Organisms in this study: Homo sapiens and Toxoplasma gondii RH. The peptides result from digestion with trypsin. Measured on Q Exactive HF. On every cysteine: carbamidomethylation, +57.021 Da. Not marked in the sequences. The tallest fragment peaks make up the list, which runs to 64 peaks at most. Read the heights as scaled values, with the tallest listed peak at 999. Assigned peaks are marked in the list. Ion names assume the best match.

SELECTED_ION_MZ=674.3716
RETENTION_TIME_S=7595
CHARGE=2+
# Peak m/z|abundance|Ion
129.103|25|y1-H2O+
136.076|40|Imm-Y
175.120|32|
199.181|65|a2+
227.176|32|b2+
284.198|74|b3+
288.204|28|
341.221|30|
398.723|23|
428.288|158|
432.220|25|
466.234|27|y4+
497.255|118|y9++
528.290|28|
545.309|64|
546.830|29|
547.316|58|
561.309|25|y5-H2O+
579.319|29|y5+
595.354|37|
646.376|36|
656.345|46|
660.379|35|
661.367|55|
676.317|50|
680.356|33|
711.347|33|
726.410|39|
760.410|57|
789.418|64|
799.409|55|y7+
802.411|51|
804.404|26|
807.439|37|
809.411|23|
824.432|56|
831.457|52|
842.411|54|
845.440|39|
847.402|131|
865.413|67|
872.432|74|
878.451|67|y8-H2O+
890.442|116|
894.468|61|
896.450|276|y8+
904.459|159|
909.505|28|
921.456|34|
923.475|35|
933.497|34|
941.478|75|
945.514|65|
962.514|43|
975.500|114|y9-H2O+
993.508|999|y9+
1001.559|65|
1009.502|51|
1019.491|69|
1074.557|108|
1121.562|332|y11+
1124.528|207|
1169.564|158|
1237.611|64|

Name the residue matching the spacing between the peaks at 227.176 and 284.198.
Gap of 57.022 observed, consistent with residue mass 57.021 for glycine (G).

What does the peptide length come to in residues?
Its length is 13 residues.

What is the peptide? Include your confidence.
LIGAPPGYIGFDK
Chance of being right: 0.99